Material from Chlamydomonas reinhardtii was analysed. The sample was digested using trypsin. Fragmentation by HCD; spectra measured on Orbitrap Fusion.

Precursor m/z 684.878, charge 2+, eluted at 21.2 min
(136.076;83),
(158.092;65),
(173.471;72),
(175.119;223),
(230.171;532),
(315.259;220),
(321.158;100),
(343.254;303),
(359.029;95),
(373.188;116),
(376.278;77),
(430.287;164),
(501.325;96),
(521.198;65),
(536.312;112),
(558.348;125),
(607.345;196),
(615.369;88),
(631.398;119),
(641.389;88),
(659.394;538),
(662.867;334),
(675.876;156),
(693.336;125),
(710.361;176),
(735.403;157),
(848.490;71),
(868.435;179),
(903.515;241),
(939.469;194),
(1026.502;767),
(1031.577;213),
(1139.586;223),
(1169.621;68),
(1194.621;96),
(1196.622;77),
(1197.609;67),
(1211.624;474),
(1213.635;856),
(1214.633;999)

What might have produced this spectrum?
[TMT6plex]-LSAGTPFQYR
Match confidence: 99%

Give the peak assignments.
- 136.076: immonium Y
- 158.092: y_1-NH3
- 175.119: y_1
- 230.171: intact tag
- 315.259: a_1
- 321.158: y_2-NH3
- 343.254: b_1
- 373.188: internal PFQ
- 430.287: b_2
- 501.325: b_3
- 558.348: b_4
- 631.398: a_5
- 641.389: b_5-H2O
- 659.394: b_5
- 675.876: prec-H2O++
- 693.336: y_5-NH3
- 710.361: y_5
- 868.435: y_7
- 903.515: b_7
- 939.469: y_8
- 1026.502: y_9
- 1031.577: b_8

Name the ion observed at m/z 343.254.
Assignment for m/z 343.254: b_1, i.e. the first residue (L), charge 1+.

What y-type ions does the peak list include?
y1, y5, y7, y8 and y9.

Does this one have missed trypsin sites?
Zero missed sites.